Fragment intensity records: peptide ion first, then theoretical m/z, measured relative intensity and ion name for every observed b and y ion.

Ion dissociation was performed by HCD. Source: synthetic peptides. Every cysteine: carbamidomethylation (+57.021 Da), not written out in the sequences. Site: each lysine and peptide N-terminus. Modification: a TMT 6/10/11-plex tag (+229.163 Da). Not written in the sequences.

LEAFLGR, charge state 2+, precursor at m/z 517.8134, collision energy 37
-----
175.119  0.58 [y1]
232.140  0.09 [y2]
343.254  0.20 [b1]
345.224  0.07 [y3]
472.297  0.36 [b2]
492.293  0.07 [y4]
543.334  0.73 [b3]
563.330  0.42 [y5]
690.402  1.00 [b4]
692.373  0.35 [y6]
803.486  0.28 [b5]
860.508  0.24 [b6]
-----

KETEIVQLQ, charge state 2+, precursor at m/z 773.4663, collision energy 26
-----
147.076  0.07 [y1]
260.160  0.09 [y2]
388.219  0.03 [y3]
473.784  0.06 [b4²⁺]
487.287  0.01 [y4]
530.326  0.12 [b5²⁺]
579.860  0.25 [b6²⁺]
587.428  0.01 [b1]
643.890  1.00 [b7²⁺]
700.432  0.66 [b8²⁺]
716.471  0.01 [b2]
946.561  0.05 [b4]
1059.645  0.10 [b5]
1158.714  0.16 [b6]
1286.772  0.12 [b7]
1399.856  0.03 [b8]
-----

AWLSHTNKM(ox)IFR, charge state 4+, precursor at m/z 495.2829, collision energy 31
-----
175.119  0.30 [y1]
301.207  0.17 [b1]
412.734  0.20 [b5²⁺]
431.243  0.23 [y8³⁺]
435.271  0.03 [y3]
460.254  0.17 [y9³⁺]
463.258  0.17 [b6²⁺]
466.275  0.20 [b8³⁺]
470.286  0.23 [y5²⁺]
487.287  0.73 [b2]
515.287  0.13 [b9³⁺]
520.280  0.03 [b7²⁺]
527.307  0.37 [y6²⁺]
552.981  0.07 [b10³⁺]
559.975  0.03 [y11³⁺]
577.831  1.00 [y7²⁺]
600.371  0.63 [b3]
602.004  0.07 [b11³⁺]
646.361  0.37 [y8²⁺]
687.403  0.97 [b4]
689.877  0.30 [y9²⁺]
824.462  0.03 [b5]
-----

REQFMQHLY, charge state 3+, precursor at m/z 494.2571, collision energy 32
-----
182.081  0.05 [y1]
295.165  0.06 [y2]
395.724  0.02 [b4²⁺]
432.224  0.01 [y3]
461.244  0.10 [b5²⁺]
525.274  1.00 [b6²⁺]
593.803  0.48 [b7²⁺]
790.441  0.01 [b4]
921.481  0.06 [b5]
1049.540  0.24 [b6]
-----

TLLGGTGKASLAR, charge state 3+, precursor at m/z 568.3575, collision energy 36
-----
175.119  1.00 [y1]
246.156  0.05 [y2]
331.218  0.36 [b1]
359.240  0.04 [y3]
437.787  0.04 [y6²⁺]
444.302  0.41 [b2]
446.272  0.06 [y4]
466.298  0.13 [y7²⁺]
516.822  0.07 [y8²⁺]
517.309  0.12 [y5]
545.333  0.11 [y9²⁺]
557.386  0.32 [b3]
573.843  0.48 [y10²⁺]
593.882  0.27 [b8²⁺]
614.407  0.12 [b4]
629.400  0.21 [b9²⁺]
630.385  0.56 [y11²⁺]
671.429  0.14 [b5]
672.916  0.64 [b10²⁺]
686.927  0.62 [y12²⁺]
729.458  0.62 [b11²⁺]
764.977  0.84 [b12²⁺]
772.477  0.11 [b6]
931.589  0.04 [y7]
1032.636  0.02 [y8]
1089.658  0.04 [y9]
1146.679  0.23 [y10]
1259.763  0.07 [y11]
-----

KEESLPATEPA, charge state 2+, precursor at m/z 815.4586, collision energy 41
-----
187.108  1.00 [y2]
523.318  0.59 [b5²⁺]
571.845  0.22 [b6²⁺]
585.288  0.02 [y6]
587.428  0.21 [b1]
607.363  0.28 [b7²⁺]
657.887  0.06 [b8²⁺]
716.471  0.18 [b2]
722.408  0.03 [b9²⁺]
845.513  0.39 [b3]
932.545  0.77 [b4]
1045.629  0.51 [b5]
1142.682  0.06 [b6]
1213.719  0.09 [b7]
1314.767  0.05 [b8]
1443.810  0.04 [b9]
-----

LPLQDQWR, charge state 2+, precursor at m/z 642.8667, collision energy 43
-----
175.119  0.69 [y1]
343.254  1.00 [b1]
361.198  0.14 [y2]
440.307  0.09 [b2]
489.257  0.69 [y3]
553.391  0.18 [b3]
604.284  0.06 [y4]
681.450  0.05 [b4]
732.342  0.05 [y5]
796.477  0.13 [b5]
845.426  0.05 [y6]
924.535  0.03 [b6]
942.479  0.35 [y7]
1110.615  0.02 [b7]
-----

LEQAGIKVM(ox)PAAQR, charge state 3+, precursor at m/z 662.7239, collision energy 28
-----
175.119  1.00 [y1]
599.882  1.00 [b7²⁺]
649.416  1.00 [b8²⁺]
658.390  1.00 [y10²⁺]
722.934  1.00 [b9²⁺]
-----

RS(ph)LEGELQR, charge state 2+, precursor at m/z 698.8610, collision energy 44
-----
175.119  1.00 [y1]
303.178  0.10 [y2]
366.188  0.01 [y6²⁺]
386.271  0.26 [b1]
398.202  0.01 [b4²⁺]
416.262  0.29 [y3]
426.713  0.02 [b5²⁺]
491.234  0.04 [b6²⁺]
545.304  0.02 [y4]
602.326  0.22 [y5]
731.368  0.04 [y6]
844.452  0.07 [y7]
-----